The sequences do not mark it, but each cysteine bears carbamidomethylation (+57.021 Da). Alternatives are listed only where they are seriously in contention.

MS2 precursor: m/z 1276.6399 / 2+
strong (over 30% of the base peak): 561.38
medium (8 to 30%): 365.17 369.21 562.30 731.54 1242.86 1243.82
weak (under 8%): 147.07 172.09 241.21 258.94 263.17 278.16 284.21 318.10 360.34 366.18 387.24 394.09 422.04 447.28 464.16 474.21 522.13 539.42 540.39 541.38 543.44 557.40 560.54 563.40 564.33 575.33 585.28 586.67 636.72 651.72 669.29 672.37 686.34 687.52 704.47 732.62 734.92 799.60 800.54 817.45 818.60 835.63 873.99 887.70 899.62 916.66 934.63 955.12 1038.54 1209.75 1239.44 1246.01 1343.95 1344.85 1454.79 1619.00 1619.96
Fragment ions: b2 = 172.09 | b3-H2O = 241.21 | y2 = 278.16 | y3 = 365.17 | y3 M+1 = 366.18 | b4-H2O = 369.21 | b4 = 387.24 | b5 = 474.21 | y5-H2O = 543.44 | b6-H2O = 557.40 | y5 = 561.38 | y5 M+1 = 562.30 | b6 = 575.33 | b7-H2O = 704.47 | y7 = 731.54 | y7 M+1 = 732.62 | b8-H2O = 817.45 | b8 = 835.63 | y9 = 887.70 | b9-H2O = 916.66 | b9 = 934.63 | b11 = 1209.75 | y12 = 1242.86 | y12 M+1 = 1243.82 | y13 = 1343.95 | y13 M+1 = 1344.85 | y14-NH3 = 1454.79 | y15 = 1619.00 | y15 M+1 = 1619.96
Putative IDs:
1) NGSQSTFIVFQTPEEGVGIPVSMK	very strong, 99%
PTMs: none; Formula: C113H178N28O37S; Monoisotopic mass: 2551.2628 Da; Bond coverage: 13 of 23; Residues the ladder does not order: N1-G2, S3-Q4, F7-I8, F10-Q11, P13-E15, G16-V17, G18-I19, P20-V21, M23-K24

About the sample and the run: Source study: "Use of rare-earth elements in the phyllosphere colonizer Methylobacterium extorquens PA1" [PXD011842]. The material is from Methylorubrum extorquens PA1. Conditions of this sample: strain: PA1; material: bacterial cells. Enzyme used for proteolysis: trypsin. Mass spectrometer Orbitrap Fusion, fragmentation HCD. Fragment tolerance: 0.5 m/z.